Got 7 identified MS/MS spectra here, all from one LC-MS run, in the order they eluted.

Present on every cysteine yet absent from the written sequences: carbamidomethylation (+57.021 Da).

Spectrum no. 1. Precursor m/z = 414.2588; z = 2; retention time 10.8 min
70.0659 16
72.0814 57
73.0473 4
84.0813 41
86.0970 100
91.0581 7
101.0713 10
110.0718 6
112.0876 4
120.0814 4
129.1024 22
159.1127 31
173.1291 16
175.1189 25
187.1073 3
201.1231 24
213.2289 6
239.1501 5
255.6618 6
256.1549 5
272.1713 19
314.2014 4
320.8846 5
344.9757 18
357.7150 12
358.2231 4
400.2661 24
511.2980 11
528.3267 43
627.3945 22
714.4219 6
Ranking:
* LSVQKPR, probability 99%
Error: +0.7 ppm; Precursor neutral mass: 826.503 Da
Fragment annotation:
* 175.1189 = y1 +R
* 272.1713 = y2 +P
* 400.2661 = y3 +K
* 528.3267 = y4 +Q
* 627.3945 = y5 +V
* 314.2014 = y5²⁺
* 714.4219 = y6 +S
* 357.7150 = y6²⁺
* 201.1231 = b2 +LS
* 511.2980 = y4-NH3
* 256.1549 = y4-NH3²⁺
* 173.1291 = a2
* 159.1127 = int. SV-CO
* 187.1073 = int. SV
* 70.0659 = Imm-P
* 72.0814 = Imm-V
* 84.0813 = Imm-K-NH3
* 86.0970 = Imm-L/I
* 101.0713 = Imm-Q
* 112.0876 = Imm-R-NH3

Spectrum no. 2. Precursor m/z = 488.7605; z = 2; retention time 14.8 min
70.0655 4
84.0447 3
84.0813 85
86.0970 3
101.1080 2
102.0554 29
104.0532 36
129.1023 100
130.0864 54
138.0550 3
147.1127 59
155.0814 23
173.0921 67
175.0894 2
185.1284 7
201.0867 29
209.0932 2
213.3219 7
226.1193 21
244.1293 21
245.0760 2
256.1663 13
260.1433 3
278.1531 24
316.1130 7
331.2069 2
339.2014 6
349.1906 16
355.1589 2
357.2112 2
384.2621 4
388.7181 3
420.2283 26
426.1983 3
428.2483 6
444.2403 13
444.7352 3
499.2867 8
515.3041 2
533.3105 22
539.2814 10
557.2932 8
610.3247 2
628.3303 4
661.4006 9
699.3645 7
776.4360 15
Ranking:
* AEDKLAAMK, probability 99%
Error: +0.5 ppm; Precursor neutral mass: 975.506 Da
Fragment annotation:
* 147.1127 = y1 +K
* 278.1531 = y2 +M
* 349.1906 = y3 +A
* 420.2283 = y4 +A
* 533.3105 = y5 +L
* 661.4006 = y6 +K
* 331.2069 = y6²⁺
* 776.4360 = y7 +D
* 388.7181 = y7²⁺
* 201.0867 = b2 +AE
* 316.1130 = b3 +D
* 557.2932 = b5 +KL
* 628.3303 = b6 +A
* 699.3645 = b7 +A
* 129.1023 = y1-H2O
* 130.0864 = y1-NH3
* 260.1433 = y2-H2O
* 444.2403 = y8-H2O²⁺
* 426.1983 = b4-H2O
* 539.2814 = b5-H2O
* 610.3247 = b6-H2O
* 173.0921 = a2
* 185.1284 = int. LA
* 244.1293 = int. DK
* 245.0760 = int. ED
* 256.1663 = int. LAA
* 357.2112 = int. DKL
* 384.2621 = int. KLAA
* 428.2483 = int. DKLA
* 84.0447 = Imm-E-H2O
* 84.0813 = Imm-K-NH3
* 86.0970 = Imm-L/I
* 101.1080 = Imm-K
* 102.0554 = Imm-E
* 104.0532 = Imm-M

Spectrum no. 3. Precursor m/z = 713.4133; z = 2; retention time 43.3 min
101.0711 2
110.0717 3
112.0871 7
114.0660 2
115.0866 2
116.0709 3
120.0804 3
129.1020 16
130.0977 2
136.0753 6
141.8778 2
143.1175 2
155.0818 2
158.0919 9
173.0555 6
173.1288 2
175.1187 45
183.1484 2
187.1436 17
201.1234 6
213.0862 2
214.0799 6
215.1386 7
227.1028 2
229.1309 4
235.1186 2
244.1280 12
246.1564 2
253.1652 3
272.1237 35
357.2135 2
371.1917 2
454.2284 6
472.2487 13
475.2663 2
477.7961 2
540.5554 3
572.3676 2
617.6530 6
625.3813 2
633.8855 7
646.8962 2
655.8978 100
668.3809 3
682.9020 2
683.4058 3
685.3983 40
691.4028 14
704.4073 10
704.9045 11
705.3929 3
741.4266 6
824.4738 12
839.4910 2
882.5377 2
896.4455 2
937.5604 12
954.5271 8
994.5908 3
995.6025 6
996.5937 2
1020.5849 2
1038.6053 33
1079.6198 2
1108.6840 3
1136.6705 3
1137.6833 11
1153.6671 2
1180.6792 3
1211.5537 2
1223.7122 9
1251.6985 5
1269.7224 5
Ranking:
* DGVVTIRPIAGTAR, probability 99%
Error: +1.5 ppm; Precursor neutral mass: 1424.812 Da
Fragment annotation:
* 175.1187 = y1 +R
* 246.1564 = y2 +A
* 475.2663 = y5 +AGT
* 685.3983 = y7 +PI
* 477.7961 = y9²⁺ +IR
* 655.8978 = y13²⁺
* 173.0555 = b2 +DG
* 272.1237 = b3 +V
* 371.1917 = b4 +V
* 741.4266 = b7 +TIR
* 1079.6198 = b11
* 1180.6792 = b12 +T
* 1251.6985 = b13 +A
* 158.0919 = y1-NH3
* 229.1309 = y2-NH3
* 824.4738 = y8-NH3
* 937.5604 = y9-NH3
* 1038.6053 = y10-NH3
* 1137.6833 = y11-NH3
* 646.8962 = y13-H2O²⁺
* 454.2284 = b5-H2O
* 244.1280 = a3
* 1223.7122 = a13
* 704.4073 = precursor-H2O²⁺
* 704.9045 = precursor-NH3²⁺
* 173.1288 = int. VT-CO
* 187.1436 = int. TI-CO
* 201.1234 = int. VT
* 215.1386 = int. TI
* 357.2135 = int. GVVT
* 112.0871 = Imm-R-NH3

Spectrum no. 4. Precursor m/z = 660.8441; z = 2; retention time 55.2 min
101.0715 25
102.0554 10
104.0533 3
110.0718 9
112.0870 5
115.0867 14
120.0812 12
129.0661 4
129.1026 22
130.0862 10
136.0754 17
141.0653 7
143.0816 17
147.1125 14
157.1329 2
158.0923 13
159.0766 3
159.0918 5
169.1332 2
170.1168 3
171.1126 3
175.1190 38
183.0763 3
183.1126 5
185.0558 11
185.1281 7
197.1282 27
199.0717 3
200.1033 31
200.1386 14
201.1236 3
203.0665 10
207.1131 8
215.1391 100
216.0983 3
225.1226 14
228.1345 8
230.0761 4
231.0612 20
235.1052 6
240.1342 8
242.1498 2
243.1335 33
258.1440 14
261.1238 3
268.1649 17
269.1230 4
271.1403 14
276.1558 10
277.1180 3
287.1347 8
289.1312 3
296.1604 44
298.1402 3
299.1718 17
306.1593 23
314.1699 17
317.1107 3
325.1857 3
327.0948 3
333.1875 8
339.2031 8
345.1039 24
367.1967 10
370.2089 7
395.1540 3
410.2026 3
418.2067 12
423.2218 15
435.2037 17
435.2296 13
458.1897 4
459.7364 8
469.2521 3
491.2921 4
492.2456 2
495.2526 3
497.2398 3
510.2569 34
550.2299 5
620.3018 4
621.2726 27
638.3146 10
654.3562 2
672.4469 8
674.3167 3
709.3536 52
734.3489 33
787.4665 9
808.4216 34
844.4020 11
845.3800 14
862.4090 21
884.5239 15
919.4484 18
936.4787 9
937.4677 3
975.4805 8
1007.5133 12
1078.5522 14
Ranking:
* ELAAQVAQSFEK, probability 99%
Error: +1.1 ppm; Precursor neutral mass: 1319.674 Da
Fragment annotation:
* 147.1125 = y1 +K
* 276.1558 = y2 +E
* 423.2218 = y3 +F
* 510.2569 = y4 +S
* 638.3146 = y5 +Q
* 709.3536 = y6 +A
* 808.4216 = y7 +V
* 936.4787 = y8 +Q
* 1007.5133 = y9 +A
* 1078.5522 = y10 +A
* 243.1335 = b2 +EL
* 314.1699 = b3 +A
* 129.1026 = y1-H2O
* 130.0862 = y1-NH3
* 258.1440 = y2-H2O
* 492.2456 = y4-H2O
* 620.3018 = y5-H2O
* 919.4484 = y8-NH3
* 459.7364 = y8-H2O²⁺
* 225.1226 = b2-H2O
* 296.1604 = b3-H2O
* 367.1967 = b4-H2O
* 495.2526 = b5-H2O
* 102.0554 = a1
* 215.1391 = a2
* 115.0867 = int. AA-CO
* 143.0816 = int. AA
* 157.1329 = int. LA-CO
* 171.1126 = int. VA
* 185.1281 = int. LA
* 200.1033 = int. AQ
* 200.1386 = int. QV-CO
* 216.0983 = int. QS
* 228.1345 = int. QV
* 269.1230 = int. AQS-H2O
* 271.1403 = int. AAQ
* 277.1180 = int. FE
* 287.1347 = int. AQS
* 299.1718 = int. AQV
* 370.2089 = int. AAQV
* 101.0715 = Imm-Q
* 120.0812 = Imm-F

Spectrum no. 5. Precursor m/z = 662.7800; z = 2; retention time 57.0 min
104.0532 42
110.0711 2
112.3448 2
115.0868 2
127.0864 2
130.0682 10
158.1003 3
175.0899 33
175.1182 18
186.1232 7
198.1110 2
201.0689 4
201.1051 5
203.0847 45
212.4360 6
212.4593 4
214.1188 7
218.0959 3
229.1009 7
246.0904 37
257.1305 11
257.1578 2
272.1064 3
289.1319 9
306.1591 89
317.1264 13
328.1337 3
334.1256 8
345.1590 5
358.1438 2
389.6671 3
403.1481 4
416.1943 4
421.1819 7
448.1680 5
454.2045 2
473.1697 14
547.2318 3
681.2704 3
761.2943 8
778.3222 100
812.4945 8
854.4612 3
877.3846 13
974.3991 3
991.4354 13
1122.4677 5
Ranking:
* MAMNVPMEDMR, probability 99%
Error: +0.8 ppm; Precursor neutral mass: 1323.545 Da
Fragment annotation:
* 175.1182 = y1 +R
* 306.1591 = y2 +M
* 421.1819 = y3 +D
* 681.2704 = y5 +ME
* 778.3222 = y6 +P
* 389.6671 = y6²⁺
* 877.3846 = y7 +V
* 991.4354 = y8 +N
* 1122.4677 = y9 +M
* 203.0847 = b2 +MA
* 334.1256 = b3 +M
* 448.1680 = b4 +N
* 547.2318 = b5 +V
* 289.1319 = y2-NH3
* 761.2943 = y6-NH3
* 974.3991 = y8-NH3
* 175.0899 = a2
* 186.1232 = int. NV-CO
* 201.1051 = int. PM-CO
* 214.1188 = int. NV
* 218.0959 = int. MN-CO
* 229.1009 = int. PM
* 246.0904 = int. MN
* 317.1264 = int. AMN
* 345.1590 = int. MNV
* 358.1438 = int. PME
* 416.1943 = int. AMNV
* 473.1697 = int. PMED
* 104.0532 = Imm-M

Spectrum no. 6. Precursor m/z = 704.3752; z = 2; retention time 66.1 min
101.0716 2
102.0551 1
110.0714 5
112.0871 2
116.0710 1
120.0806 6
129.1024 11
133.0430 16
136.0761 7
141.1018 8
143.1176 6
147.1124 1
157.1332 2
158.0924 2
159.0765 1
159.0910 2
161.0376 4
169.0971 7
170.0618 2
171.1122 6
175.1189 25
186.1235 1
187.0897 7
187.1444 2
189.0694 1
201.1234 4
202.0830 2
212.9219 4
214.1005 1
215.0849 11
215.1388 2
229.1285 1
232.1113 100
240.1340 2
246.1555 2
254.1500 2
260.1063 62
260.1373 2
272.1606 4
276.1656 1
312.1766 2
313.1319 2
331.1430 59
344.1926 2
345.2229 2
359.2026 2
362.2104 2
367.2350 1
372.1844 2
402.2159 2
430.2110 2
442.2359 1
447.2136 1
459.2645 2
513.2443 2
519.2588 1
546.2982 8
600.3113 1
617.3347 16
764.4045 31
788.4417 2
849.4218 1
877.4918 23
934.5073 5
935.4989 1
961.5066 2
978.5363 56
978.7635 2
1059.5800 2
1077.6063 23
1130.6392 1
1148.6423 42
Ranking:
* CVAVTLFASNVAR, probability 99%
Error: +1.3 ppm; Precursor neutral mass: 1406.736 Da
Fragment annotation:
* 175.1189 = y1 +R
* 246.1555 = y2 +A
* 345.2229 = y3 +V
* 459.2645 = y4 +N
* 546.2982 = y5 +S
* 617.3347 = y6 +A
* 764.4045 = y7 +F
* 877.4918 = y8 +L
* 978.5363 = y9 +T
* 1077.6063 = y10 +V
* 1148.6423 = y11 +A
* 260.1063 = b2 +CV
* 331.1430 = b3 +A
* 430.2110 = b4 +V
* 158.0924 = y1-NH3
* 229.1285 = y2-NH3
* 442.2359 = y4-NH3
* 600.3113 = y6-NH3
* 961.5066 = y9-NH3
* 1130.6392 = y11-H2O
* 313.1319 = b3-H2O
* 513.2443 = b5-H2O
* 133.0430 = a1
* 232.1113 = a2
* 402.2159 = a4
* 143.1176 = int. VA-CO
* 159.0765 = int. AS
* 171.1122 = int. VA
* 187.1444 = int. TL-CO
* 201.1234 = int. VT
* 202.0830 = int. SN
* 215.1388 = int. TL
* 254.1500 = int. AVT-H2O
* 272.1606 = int. AVT
* 372.1844 = int. ASNV
* 112.0871 = Imm-R-NH3
* 120.0806 = Imm-F

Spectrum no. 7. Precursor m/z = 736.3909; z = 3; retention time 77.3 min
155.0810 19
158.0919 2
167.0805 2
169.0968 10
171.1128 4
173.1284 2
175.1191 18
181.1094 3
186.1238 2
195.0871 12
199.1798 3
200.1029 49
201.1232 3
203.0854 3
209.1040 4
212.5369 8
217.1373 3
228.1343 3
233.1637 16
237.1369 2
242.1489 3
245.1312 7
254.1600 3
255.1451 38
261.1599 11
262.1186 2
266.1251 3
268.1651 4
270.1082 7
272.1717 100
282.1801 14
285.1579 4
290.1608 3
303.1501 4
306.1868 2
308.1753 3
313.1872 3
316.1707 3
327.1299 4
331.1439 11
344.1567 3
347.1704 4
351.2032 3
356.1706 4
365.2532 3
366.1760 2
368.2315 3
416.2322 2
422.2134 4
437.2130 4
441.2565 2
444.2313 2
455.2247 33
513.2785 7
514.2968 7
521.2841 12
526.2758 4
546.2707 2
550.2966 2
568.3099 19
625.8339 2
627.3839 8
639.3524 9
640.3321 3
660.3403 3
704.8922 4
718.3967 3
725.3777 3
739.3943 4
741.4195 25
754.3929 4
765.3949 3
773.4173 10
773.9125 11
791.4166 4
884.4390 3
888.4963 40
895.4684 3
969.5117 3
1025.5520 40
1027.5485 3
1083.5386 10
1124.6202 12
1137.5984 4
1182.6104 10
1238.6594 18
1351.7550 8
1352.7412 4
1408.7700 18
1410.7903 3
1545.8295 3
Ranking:
* GAALMFAHGLNVHFNLIEPR, probability 99%
Error: +1.8 ppm; Precursor neutral mass: 2206.151 Da
Fragment annotation:
* 175.1191 = y1 +R
* 272.1717 = y2 +P
* 514.2968 = y4 +IE
* 627.3839 = y5 +L
* 741.4195 = y6 +N
* 888.4963 = y7 +F
* 1025.5520 = y8 +H
* 513.2785 = y8²⁺
* 1124.6202 = y9 +V
* 1238.6594 = y10 +N
* 1351.7550 = y11 +L
* 1408.7700 = y12 +G
* 704.8922 = y12²⁺
* 1545.8295 = y13 +H
* 773.4173 = y13²⁺
* 200.1029 = b3 +GAA
* 313.1872 = b4 +L
* 444.2313 = b5 +M
* 1083.5386 = b11
* 1182.6104 = b12 +V
* 660.3403 = b13²⁺ +H
* 158.0919 = y1-NH3
* 254.1600 = y2-H2O
* 255.1451 = y2-NH3
* 895.4684 = b17-NH3²⁺
* 416.2322 = a5
* 171.1128 = int. GL
* 181.1094 = int. AH-CO
* 195.0871 = int. HG
* 209.1040 = int. AH
* 217.1373 = int. LM-CO
* 228.1343 = int. LN
* 237.1369 = int. VH
* 245.1312 = int. LM
* 262.1186 = int. FN
* 266.1251 = int. AHG
* 285.1579 = int. GLN
* 316.1707 = int. ALM
* 356.1706 = int. FAH
* 422.2134 = int. HGLN
* 773.9125 = y13²⁺ M+1

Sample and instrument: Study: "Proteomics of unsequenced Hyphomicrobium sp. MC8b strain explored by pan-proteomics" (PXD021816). The analysed material came from Hyphomicrobium sp. MC8b. The peptides come from proteins digested with trypsin. Run on Q Exactive HF.